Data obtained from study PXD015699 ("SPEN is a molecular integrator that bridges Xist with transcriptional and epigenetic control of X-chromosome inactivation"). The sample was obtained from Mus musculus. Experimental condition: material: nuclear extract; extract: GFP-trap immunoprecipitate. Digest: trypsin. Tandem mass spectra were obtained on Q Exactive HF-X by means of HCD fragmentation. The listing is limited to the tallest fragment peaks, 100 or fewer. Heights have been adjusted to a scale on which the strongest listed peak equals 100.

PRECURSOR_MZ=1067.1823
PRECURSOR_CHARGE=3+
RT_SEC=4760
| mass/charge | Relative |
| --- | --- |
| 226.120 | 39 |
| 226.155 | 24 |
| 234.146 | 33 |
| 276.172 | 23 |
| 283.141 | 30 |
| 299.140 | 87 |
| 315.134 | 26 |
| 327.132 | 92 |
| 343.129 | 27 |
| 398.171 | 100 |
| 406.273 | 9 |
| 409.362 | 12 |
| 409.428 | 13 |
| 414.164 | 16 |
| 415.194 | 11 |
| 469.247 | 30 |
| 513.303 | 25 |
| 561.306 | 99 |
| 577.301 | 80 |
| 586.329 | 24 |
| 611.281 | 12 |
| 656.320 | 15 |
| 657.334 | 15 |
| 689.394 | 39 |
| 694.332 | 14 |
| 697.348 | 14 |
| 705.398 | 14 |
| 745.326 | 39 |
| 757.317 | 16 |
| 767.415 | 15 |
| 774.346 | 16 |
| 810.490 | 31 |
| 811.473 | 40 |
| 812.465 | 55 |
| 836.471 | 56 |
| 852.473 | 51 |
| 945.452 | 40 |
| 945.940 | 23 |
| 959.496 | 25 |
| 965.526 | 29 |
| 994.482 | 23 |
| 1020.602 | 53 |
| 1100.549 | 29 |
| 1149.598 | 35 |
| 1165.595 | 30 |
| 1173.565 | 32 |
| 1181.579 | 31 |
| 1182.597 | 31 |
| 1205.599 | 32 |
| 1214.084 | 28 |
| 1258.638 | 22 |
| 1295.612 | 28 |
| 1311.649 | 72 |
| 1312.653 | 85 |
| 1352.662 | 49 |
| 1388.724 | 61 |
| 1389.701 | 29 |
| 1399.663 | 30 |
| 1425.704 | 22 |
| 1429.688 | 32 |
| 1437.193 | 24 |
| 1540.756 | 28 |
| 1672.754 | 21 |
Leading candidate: YYAVNYPLRDGIDDESYEAIFKPVM[+15.9949]SK
Chance of being right: 90%
Modifications: oxidation on M25
Chemical formula: C146H215N33O46S
Monoisotopic mass: 3198.5220 Da
Intensity explained: 36%
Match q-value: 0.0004
Protein match: Histone deacetylase 1 (Hdac1, O09106)
Position in protein: 221-247
Protein's organism: Mus musculus
Residues the ladder does not order: V4-N5, P7-G11, D14-I20, P23-M25, S26-K27
Labelled peaks: 234.146 [y2]; 577.301 [y5]; 705.398 [y6]; 852.473 [y7]; 1437.193 [y25++]; 327.132 [b2]; 398.171 [b3]; 611.281 [b5]; 774.346 [b6]; 1312.653 [b11]; 1425.704 [b12]; 1540.756 [b13]; 513.303 [y5-CH4SO]; 1311.649 [y11-NH3]; 757.317 [b6-NH3]; 1295.612 [b11-NH3]; 299.140 [a2]